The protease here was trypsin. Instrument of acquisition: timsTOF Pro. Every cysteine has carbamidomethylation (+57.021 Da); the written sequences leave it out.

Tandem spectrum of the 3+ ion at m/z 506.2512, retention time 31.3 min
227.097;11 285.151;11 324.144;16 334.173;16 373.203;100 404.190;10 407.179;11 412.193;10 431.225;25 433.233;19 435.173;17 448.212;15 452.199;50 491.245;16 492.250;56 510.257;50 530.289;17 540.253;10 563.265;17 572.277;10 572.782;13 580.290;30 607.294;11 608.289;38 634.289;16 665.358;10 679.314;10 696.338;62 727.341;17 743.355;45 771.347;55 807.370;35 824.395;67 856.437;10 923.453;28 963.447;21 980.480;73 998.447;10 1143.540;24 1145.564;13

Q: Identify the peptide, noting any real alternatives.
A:
1) YPIYGVQWHPEK (99%)

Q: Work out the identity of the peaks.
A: 227.097 -> int PE, 285.151 -> int GVQ, 334.173 -> int IYG, 373.203 -> y3, 404.190 -> y6-17^2, 431.225 -> int PIYG, 448.212 -> int YGVQ, 452.199 -> int QWH, 492.250 -> y4-18, 510.257 -> y4, 530.289 -> int PIYGV, 563.265 -> y9-18^2, 572.277 -> y9^2, 572.782 -> b9^2, 679.314 -> y5-17, 696.338 -> y5, 807.370 -> y6-17, 824.395 -> y6, 923.453 -> y7, 963.447 -> y8-17, 980.480 -> y8, 1143.540 -> y9

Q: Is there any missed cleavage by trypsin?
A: Zero.